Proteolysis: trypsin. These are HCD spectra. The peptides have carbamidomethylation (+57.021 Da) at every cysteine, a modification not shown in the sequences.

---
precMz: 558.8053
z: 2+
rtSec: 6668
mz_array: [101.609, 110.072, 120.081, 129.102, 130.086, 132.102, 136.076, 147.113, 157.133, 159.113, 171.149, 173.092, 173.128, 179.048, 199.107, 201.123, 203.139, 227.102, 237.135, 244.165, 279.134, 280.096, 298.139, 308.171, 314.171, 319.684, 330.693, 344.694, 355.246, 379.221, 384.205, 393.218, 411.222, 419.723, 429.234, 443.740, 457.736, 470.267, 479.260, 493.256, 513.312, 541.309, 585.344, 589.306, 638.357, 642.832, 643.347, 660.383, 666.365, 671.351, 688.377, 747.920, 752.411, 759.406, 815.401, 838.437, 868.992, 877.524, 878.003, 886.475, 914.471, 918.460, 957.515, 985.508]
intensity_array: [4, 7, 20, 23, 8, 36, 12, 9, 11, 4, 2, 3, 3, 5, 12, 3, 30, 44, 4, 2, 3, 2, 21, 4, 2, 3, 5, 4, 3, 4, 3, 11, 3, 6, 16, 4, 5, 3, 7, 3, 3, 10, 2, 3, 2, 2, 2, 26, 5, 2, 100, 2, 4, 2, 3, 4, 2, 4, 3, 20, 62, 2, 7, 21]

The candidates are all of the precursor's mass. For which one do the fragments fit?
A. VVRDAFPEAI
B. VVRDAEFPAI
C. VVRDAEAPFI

A
b and y ion matches: 14 for A, 10 for B and 9 for C.

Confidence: very high
Assigned peaks:
m/z 120.081: F immonium
m/z 132.102: y1
m/z 171.149: a2
m/z 199.107: int PE-28
m/z 203.139: y2
m/z 227.102: int PE
m/z 298.139: int PEA
m/z 314.171: y3-18
m/z 344.694: b6^2+
m/z 355.246: b3
m/z 393.218: b7^2+
m/z 411.222: y4-18
m/z 429.234: y4
m/z 457.736: b8^2+
m/z 470.267: b4
m/z 493.256: b9^2+
m/z 513.312: a5
m/z 541.309: b5
m/z 660.383: a6
m/z 671.351: b6-17
m/z 688.377: b6
m/z 886.475: a8
m/z 914.471: b8
m/z 918.460: y8
m/z 957.515: a9
m/z 985.508: b9